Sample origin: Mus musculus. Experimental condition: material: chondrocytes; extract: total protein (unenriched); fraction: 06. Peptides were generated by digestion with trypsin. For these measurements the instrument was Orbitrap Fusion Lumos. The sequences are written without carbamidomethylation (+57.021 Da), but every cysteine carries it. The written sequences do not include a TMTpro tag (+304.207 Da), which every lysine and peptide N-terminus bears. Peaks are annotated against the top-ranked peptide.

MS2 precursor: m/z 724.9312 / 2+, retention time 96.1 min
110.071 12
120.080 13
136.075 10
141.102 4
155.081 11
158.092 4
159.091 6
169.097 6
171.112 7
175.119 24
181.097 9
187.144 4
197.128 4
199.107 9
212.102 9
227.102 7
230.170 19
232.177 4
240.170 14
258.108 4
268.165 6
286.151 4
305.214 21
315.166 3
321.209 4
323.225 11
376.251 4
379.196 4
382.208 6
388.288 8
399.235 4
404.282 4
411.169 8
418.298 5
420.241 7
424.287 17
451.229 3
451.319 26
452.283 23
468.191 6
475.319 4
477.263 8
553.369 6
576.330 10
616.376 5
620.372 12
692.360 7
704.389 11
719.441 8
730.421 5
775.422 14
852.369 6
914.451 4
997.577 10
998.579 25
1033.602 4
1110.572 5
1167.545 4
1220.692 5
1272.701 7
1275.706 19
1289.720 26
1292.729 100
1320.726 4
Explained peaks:
175.119	y(1)+ +R
616.376	y(5)+
730.421	y(6)+ +N
997.577	y(9)+ +PAV
452.283	b(1)+ +F
620.372	b(3)+ +PA
719.441	b(4)+ +V
1033.602	b(7)+ +NSL
158.092	y(1)-NH3+
286.151	y(2)-NH3+
399.235	y(3)-NH3+
424.287	a(1)+
120.080	Imm-F
305.214	intact tag
Peptide candidates:
1) FPAVNSLIQR (0.99)
Chemical formula: C60[13C]7H110N16[15N]2O17
Precursor error: +0.5 ppm
Bonds covered: 6 of 9
Residues the ladder does not order: P2-A3, S6-L7, I8-Q9